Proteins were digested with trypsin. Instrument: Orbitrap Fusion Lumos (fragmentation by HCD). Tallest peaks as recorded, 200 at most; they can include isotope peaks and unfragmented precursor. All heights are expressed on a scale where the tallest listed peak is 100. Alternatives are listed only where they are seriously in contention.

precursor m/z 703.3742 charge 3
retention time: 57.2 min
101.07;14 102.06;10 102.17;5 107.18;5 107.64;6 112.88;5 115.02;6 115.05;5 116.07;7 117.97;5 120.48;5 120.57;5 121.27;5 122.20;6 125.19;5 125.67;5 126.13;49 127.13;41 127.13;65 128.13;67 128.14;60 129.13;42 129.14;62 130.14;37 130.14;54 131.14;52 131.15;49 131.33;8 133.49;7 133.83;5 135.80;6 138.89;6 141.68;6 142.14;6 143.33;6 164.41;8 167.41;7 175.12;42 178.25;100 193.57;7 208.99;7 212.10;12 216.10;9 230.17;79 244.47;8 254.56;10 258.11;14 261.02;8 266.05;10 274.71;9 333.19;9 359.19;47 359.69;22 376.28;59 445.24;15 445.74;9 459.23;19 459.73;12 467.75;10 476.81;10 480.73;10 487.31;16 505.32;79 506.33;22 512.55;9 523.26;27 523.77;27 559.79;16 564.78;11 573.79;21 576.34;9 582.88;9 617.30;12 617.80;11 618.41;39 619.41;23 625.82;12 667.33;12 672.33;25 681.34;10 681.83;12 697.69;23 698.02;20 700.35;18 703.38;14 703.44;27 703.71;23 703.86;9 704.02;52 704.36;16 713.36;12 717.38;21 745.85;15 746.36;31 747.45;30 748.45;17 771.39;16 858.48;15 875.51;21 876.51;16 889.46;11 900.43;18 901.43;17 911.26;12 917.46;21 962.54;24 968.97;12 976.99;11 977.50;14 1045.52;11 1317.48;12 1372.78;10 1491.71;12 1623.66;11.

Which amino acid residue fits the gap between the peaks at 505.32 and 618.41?
The residue mass of leucine or isoleucine (L/I) is 113.08, which matches the gap of 113.09.

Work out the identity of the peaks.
{"376.28": "y1", "505.32": "y2", "618.41": "y3", "747.45": "y4", "875.51": "y5", "962.54": "y6", "717.38": "b4", "359.19": "b4^2", "917.46": "b6", "459.23": "b6^2", "1045.52": "b7", "523.26": "b7^2", "573.79": "b8^2", "617.30": "b9^2", "681.34": "b10^2", "745.85": "b11^2", "487.31": "y2-H2O", "858.48": "y5-NH3", "700.35": "b4-NH3", "771.39": "b5-NH3", "900.43": "b6-NH3", "564.78": "b8-H2O^2", "672.33": "b10-H2O^2", "889.46": "a6", "697.69": "precursor-NH3^3", "703.38": "precursor^3", "216.10": "internal SQ", "258.11": "internal EQ", "101.07": "imm Q", "102.06": "imm E", "230.17": "tag ion", "126.13": "reporter ion", "127.13": "reporter ion", "127.13": "reporter ion", "128.13": "reporter ion", "128.14": "reporter ion", "129.13": "reporter ion", "129.14": "reporter ion", "130.14": "reporter ion", "130.14": "reporter ion", "131.14": "reporter ion", "131.15": "reporter ion", "359.69": "b4^2 isotope", "459.73": "b6^2 isotope", "506.33": "y2 isotope", "523.77": "b7^2 isotope", "617.80": "b9^2 isotope", "619.41": "y3 isotope", "681.83": "b10^2 isotope", "703.71": "precursor^3 isotope", "748.45": "y4 isotope", "876.51": "y5 isotope", "901.43": "b6-NH3 isotope"}

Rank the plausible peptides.
- [TMT6plex]-SREDAEQTSQEIEK[TMT6plex] 99%